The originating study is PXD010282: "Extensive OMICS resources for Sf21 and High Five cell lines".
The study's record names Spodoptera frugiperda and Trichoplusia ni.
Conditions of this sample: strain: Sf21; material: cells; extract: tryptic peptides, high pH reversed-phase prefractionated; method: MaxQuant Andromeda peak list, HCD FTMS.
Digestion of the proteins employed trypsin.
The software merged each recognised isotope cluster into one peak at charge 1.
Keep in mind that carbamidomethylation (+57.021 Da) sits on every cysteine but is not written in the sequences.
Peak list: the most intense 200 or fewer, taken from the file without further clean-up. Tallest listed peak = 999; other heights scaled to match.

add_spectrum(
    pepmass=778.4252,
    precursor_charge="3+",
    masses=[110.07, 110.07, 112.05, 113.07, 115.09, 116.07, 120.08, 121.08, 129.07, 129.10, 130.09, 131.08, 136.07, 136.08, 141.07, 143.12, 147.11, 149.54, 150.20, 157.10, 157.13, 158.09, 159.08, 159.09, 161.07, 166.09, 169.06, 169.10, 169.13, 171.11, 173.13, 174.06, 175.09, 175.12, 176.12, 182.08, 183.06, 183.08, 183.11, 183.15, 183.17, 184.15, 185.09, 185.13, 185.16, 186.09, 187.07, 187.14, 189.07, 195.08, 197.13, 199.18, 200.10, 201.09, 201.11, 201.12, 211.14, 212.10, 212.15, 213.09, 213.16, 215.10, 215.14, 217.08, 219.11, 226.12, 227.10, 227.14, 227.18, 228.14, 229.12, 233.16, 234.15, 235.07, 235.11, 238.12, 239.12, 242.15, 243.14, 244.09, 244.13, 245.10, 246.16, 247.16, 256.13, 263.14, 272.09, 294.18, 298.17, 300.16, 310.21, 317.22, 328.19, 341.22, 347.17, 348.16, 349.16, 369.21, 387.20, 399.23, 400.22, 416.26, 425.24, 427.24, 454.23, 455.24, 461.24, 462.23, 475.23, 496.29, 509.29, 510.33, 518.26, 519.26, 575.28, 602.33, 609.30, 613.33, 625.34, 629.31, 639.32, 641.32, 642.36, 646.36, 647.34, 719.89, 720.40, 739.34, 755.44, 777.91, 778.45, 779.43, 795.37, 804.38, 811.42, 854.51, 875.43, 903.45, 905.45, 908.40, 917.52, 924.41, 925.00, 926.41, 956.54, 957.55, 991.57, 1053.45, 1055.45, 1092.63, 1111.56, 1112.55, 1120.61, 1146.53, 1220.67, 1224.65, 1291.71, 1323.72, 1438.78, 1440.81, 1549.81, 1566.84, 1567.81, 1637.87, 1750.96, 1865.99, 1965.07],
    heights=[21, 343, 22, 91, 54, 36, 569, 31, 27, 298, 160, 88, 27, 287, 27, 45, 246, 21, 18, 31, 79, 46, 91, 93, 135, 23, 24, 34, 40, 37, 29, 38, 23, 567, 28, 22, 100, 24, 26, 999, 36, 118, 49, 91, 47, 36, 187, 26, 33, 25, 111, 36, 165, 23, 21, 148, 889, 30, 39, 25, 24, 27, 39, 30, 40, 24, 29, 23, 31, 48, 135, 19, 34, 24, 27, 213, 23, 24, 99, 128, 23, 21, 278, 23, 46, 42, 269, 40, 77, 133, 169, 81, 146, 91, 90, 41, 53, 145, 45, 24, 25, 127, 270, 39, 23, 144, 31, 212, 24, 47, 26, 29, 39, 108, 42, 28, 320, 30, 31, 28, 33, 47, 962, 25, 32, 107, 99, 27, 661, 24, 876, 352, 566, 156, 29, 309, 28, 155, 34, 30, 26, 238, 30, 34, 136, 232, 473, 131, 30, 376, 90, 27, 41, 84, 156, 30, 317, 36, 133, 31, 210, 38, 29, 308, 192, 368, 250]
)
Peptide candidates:
* ASPLVDLAQFAQTHVLPELQR - 99%
Modified residues: none
Molecular formula: C105H169N29O31
Theoretical neutral mass: 2332.2539 Da
Mass error: -0.1 ppm
Explained intensity: 57%
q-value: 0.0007
Order not fixed by the main ion series: A1-S2, P17-E18, L19-Q20
Interpreted peaks:
* 183.15 = int PL-28
* 642.36 = y5
* 211.14 = int PL
* 755.44 = y6
* 120.08 = F immonium
* 175.12 = y1
* 991.57 = y8
* 1092.63 = y9
* 1865.99 = y16
* 110.07 = H immonium
* 1291.71 = y11
* 854.51 = y7
* 1637.87 = y14
* 425.24 = int PLVD
* 1965.07 = y17
* 238.12 = b3-18
* 1549.81 = y13-17
* 1750.96 = y15
* 310.21 = int PLV
* 200.10 = int AQ
* 1220.67 = y10
* 201.12 = int DL-28
* 328.19 = int LVD
* 369.21 = b4
* 229.12 = int DL
* 1438.78 = y12
* 300.16 = int DLA
* 416.26 = y3
* 184.15 = int PL-28 isotope
* 719.89 = y12^2
* 720.40 = y12^2 isotope
* 243.14 = int EL
* 159.08 = b2
* 341.22 = a4
* 185.13 = int LA
* 347.17 = int AQF
* 131.08 = a2
* 157.13 = int LA-28
* 185.09 = int SP
* 228.14 = a3
* 185.16 = int LV-28
* 496.29 = y8^2
* 256.13 = b3
* 158.09 = y1-17
* 219.11 = int FA
* 215.14 = int EL-28
* 212.15 = int PL isotope
* 1566.84 = y13
* 121.08 = F immonium isotope
* 157.10 = int SP-28
* 925.00 = y16-17^2
* 227.10 = int PE
* 176.12 = y1 isotope
* 602.33 = y10-17^2
* 141.07 = b2-18
* 215.10 = int VD
* 646.36 = y11^2
* 242.15 = int LQ
* 475.23 = int QFAQ
* 399.23 = y3-17
* 213.16 = int LV
* 239.12 = int TH
* 201.11 = int AQ isotope